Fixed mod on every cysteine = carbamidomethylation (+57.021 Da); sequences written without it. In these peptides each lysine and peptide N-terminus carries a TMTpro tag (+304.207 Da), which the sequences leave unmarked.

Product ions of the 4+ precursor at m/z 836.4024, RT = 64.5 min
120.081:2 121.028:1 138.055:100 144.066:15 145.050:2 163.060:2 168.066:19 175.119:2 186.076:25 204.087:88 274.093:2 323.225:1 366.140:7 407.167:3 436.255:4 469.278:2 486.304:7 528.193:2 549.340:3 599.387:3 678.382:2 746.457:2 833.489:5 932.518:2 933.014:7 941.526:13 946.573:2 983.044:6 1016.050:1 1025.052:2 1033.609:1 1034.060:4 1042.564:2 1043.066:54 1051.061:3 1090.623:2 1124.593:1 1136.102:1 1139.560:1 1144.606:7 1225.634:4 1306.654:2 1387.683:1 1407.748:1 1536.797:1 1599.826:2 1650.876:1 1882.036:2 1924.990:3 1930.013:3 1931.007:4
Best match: MIEN(HexNAc4Hex4)GSLSFLPTLR - 90%
Mods: an N-glycan of composition HexNAc4Hex4 on N4
Molecular formula: C134[13C]7H233N23[15N]2O64S
Precursor mass error: +4.9 ppm
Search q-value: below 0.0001
Source protein: Biglycan (BGN, P21810)
Position in protein: 267-280
Organism: Homo sapiens
Residues the ladder does not order: P11-L13
What each peak is:
* 138.055 = oxonium HexNAc fragment
* 204.087 = oxonium HexNAc
* 1043.066 = Y1^2+
* 186.076 = oxonium HexNAc-H2O
* 168.066 = oxonium HexNAc-2H2O
* 144.066 = oxonium HexNAc fragment
* 941.526 = Y0^2+
* 486.304 = y4
* 366.140 = oxonium HexHexNAc
* 1144.606 = Y2^2+
* 833.489 = y7
* 436.255 = b1
* 1225.634 = Y3^2+
* 599.387 = y5
* 549.340 = b2
* 120.081 = imm(F)
* 175.119 = y1
* 746.457 = y6
* 946.573 = y8
* 1882.036 = Y0
* 1306.654 = Y4^2+
* 1090.623 = y10
* 678.382 = b3
* 469.278 = y4-NH3
* 528.193 = oxonium Hex2HexNAc
* 1387.683 = Y5^2+
* 1033.609 = y9

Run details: Organism: Homo sapiens. Glycoproteomic profiling of human aortic valve leaflets to study extracellular matrix and proteoglycan (hyalectan) remodeling in calcific aortic valve disease. Control valves from transplant donors were compared with noncalcified and calcified regions of diseased valves, multiplexed by TMTpro labelling with a pooled reference channel. Guanidine HCl extracts of valve leaflets; reduction, alkylation, trypsin/LysC digestion, C18 cleanup, TMTpro 16plex labelling, HILIC-Z glycopeptide enrichment into 16 fractions; nanoLC C18 on Orbitrap Ascend with HCD-alt-EThcD. Sample conditions: material: aortic valve leaflet; extract: guanidine HCl extract, glycopeptide enriched (HILIC-Z); multiplexed groups: control valve, noncalcified and calcified regions of diseased valve, pooled reference. The proteins underwent trypsin digestion. The measurements used Orbitrap Ascend as the mass spectrometer and HCD for fragmentation.